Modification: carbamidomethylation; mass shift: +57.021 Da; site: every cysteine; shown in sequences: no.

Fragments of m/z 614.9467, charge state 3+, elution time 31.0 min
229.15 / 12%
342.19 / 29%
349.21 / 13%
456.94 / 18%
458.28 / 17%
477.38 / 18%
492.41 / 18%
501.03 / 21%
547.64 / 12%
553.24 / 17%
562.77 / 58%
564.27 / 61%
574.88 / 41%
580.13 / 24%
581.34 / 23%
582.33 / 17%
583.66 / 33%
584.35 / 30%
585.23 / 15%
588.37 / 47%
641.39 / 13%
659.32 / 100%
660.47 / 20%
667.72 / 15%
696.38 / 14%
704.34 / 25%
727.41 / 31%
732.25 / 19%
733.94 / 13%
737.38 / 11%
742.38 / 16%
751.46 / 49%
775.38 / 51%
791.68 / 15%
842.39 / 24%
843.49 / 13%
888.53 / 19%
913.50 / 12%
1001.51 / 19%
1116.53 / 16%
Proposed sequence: [+27.9949]-KGQPGYPSSADYSQSSR
Probability correct: 75%
Close rivals: K[+27.9949]GQPGYPSSADYSQSSR (confidence 5%)
Fragment annotation for the first candidate: 349.21 y3; 477.38 y4; 564.27 y5; 727.41 y6; 842.39 y7; 913.50 y8; 751.46 y14(2+); 342.19 b3; 659.32 b6; 1001.51 b10; 1116.53 b11; 791.68 b15(2+); 742.38 y14-H2O(2+); 641.39 b6-H2O; 456.94 b9-H2O(2+) or y8(2+); 492.41 b10-H2O(2+) or y9-NH3(2+); 501.03 y9(2+) or b10(2+); 660.47 b6 M+1

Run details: The study's record names Mus musculus and Rattus norvegicus. Experimental condition: material: brain membrane fraction; treatment: affinity purification with anti-RTN4R; method: Orbitrap Elite, CID top10. Cleavage enzyme: trypsin. Fragment tolerance: 0.5 m/z.